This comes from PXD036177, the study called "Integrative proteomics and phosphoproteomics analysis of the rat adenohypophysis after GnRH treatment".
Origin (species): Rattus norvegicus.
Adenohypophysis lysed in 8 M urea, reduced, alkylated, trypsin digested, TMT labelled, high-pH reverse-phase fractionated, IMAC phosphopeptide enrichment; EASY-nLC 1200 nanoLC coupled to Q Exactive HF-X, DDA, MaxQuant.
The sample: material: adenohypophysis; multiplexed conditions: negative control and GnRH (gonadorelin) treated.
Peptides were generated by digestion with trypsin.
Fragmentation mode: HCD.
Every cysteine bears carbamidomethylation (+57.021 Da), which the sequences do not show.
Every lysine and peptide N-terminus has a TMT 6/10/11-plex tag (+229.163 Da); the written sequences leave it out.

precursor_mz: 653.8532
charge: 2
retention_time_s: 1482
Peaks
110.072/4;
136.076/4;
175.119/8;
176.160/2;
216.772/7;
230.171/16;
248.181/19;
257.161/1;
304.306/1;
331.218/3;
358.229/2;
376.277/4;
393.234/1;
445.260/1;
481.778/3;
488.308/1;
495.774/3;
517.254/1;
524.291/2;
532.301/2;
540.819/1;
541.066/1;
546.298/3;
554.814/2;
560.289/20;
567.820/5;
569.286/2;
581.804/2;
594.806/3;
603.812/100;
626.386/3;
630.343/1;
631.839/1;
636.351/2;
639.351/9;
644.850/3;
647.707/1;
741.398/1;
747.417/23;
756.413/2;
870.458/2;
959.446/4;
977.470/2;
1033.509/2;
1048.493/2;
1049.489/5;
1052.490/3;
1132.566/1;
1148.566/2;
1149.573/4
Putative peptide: TNDPNTLFR 90%
Modifications: only the fixed ones
Chemical formula: C54[13C]4H92N15[15N]O18
Calculated monoisotopic mass: 1305.6880 Da
Mass error: +2.9 ppm
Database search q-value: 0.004
Species: Rattus norvegicus
Precursor neutral mass: 1305.692 Da
Peak annotations:
y1	175.119
cleaved tag	230.171
b1	331.218
b2	445.260
b3	560.289
p-18^2	644.850
y6	747.417